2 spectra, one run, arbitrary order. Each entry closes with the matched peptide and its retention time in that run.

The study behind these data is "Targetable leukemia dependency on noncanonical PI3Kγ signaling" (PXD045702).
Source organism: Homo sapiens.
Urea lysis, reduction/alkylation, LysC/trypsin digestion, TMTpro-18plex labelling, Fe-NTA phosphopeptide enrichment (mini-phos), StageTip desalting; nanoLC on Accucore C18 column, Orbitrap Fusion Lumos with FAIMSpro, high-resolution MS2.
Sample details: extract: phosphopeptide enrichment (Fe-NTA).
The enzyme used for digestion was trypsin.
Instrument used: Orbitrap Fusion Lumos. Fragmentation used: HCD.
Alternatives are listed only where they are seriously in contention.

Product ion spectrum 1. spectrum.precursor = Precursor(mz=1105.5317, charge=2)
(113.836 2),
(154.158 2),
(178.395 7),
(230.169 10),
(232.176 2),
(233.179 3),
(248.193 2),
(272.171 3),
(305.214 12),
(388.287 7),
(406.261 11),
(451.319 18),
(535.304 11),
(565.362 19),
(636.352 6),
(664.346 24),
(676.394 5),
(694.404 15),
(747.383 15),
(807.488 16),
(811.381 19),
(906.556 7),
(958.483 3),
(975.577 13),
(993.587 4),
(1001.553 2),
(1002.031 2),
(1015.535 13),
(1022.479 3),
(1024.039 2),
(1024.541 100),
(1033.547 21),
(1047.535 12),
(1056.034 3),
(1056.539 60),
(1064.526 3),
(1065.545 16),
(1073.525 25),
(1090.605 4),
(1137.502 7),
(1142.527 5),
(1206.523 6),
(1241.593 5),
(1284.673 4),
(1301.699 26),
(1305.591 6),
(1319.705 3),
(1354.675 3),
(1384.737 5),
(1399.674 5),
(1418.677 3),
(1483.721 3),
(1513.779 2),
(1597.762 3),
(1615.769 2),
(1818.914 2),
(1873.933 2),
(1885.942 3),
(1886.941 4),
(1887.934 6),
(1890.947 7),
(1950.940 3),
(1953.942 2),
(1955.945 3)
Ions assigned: y1 (451.319); y2 (565.362); y3 (694.404); y4 (807.488); y5 (906.556); y9 (1399.674); b1 (406.261); b2 (535.304); b3 (664.346); b4 (811.381); b6 (1022.479); b7 (1137.502); y3-H2O (676.394); y6-H3PO4 (975.577); y7-H3PO4 (1090.605); y9-H3PO4 (1301.699); b4-CH4SO (747.383); b6-CH4SO (958.483); b8-H3PO4 (1206.523); b9-H3PO4 (1305.591); b10-H3PO4 (1418.677); a3 (636.352); parent-H3PO4²⁺ (1056.539); parent-CH4SO²⁺ (1073.525); whole tag (305.214)
Suggested sequence: (tmtpro)-TEEM(ox)PNDS(ph)VLENK(tmtpro) (99%)
Elution time: 55.9 minutes

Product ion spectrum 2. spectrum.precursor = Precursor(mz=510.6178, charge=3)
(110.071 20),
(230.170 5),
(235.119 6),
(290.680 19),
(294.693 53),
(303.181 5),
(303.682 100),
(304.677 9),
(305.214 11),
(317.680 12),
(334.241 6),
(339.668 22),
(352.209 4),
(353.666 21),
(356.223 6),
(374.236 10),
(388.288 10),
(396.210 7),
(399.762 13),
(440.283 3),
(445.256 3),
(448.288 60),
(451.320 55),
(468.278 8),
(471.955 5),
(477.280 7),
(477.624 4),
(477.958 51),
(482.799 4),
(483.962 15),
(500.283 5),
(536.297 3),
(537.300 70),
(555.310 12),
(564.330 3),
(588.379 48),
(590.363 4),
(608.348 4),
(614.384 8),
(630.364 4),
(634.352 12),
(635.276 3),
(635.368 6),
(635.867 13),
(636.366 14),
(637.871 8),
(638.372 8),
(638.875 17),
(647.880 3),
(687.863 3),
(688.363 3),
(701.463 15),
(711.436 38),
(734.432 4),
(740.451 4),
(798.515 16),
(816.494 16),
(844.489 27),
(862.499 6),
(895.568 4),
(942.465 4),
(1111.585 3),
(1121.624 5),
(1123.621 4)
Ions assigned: y1 (451.320); y2 (614.384); y3 (711.436); y3²⁺ (356.223); b3²⁺ (353.666); b3-H3PO4 (608.348); b3-H3PO4²⁺ (304.677); parent-H3PO4³⁺ (477.958); int PHIP (445.256); immonium H (110.071); whole tag (305.214)
Suggested sequence: (tmtpro)-S(ph)PHIPYK(tmtpro) (90%)
Elution time: 37.7 minutes